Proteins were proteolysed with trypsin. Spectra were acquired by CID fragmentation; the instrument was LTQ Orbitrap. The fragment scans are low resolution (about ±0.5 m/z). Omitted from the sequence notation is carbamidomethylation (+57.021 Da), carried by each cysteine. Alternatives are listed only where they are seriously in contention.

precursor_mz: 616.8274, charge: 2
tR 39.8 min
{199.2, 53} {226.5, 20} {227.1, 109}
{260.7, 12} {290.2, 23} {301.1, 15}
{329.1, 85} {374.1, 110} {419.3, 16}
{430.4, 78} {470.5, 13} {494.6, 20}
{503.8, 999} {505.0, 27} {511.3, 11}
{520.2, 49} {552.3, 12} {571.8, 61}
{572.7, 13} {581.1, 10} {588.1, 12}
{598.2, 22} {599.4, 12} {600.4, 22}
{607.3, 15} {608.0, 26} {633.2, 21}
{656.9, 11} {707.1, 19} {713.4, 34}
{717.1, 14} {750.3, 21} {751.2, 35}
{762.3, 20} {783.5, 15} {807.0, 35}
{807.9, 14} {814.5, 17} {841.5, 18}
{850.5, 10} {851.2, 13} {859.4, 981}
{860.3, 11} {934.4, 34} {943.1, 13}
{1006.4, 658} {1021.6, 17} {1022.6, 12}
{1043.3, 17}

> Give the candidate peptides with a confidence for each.
* LIFPELTEDR, probability 99%

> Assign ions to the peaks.
290.2 = y2+, 520.2 = y4+, 633.2 = y5+, 859.4 = y7+, 430.4 = y7++, 1006.4 = y8+, 503.8 = y8++, 227.1 = b2+, 374.1 = b3+, 600.4 = b5+, 713.4 = b6+, 814.5 = b7+, 199.2 = a2+, 860.3 = y7+ isotope

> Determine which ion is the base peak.
m/z 503.8, ion y8++, the last 8 residues (FPELTEDR), charge 2+.

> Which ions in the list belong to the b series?
b2, b3, b5, b6 and b7.

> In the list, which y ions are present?
y2, y4, y5, y7 and y8.